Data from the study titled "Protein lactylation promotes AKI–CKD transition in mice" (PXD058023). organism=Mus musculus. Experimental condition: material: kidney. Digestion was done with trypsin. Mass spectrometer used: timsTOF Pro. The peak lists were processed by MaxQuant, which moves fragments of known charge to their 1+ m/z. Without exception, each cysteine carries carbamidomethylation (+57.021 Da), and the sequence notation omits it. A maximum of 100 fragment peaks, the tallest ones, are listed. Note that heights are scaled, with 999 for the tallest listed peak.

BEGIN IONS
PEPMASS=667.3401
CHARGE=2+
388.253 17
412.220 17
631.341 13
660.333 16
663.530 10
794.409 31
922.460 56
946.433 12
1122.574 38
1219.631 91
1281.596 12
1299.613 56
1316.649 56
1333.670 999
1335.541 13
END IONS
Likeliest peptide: NPK[Lactyl]QYQDLGAK (confidence 90%)
Chemical formula: C58H92N16O20
Mass error: -1.3 ppm
Intensity explained: 89%
Cleavages seen: 6 of 10
Measured neutral mass: 1332.666 Da
Peak annotations:
| m/z | ion |
|---|---|
| 388.25 | y4 |
| 412.22 | b3 |
| 631.34 | y6 |
| 794.41 | y7 |
| 922.46 | y8 |
| 946.43 | b7 |
| 1122.57 | y9 |
| 1219.63 | y10 |
| 1333.67 | prec |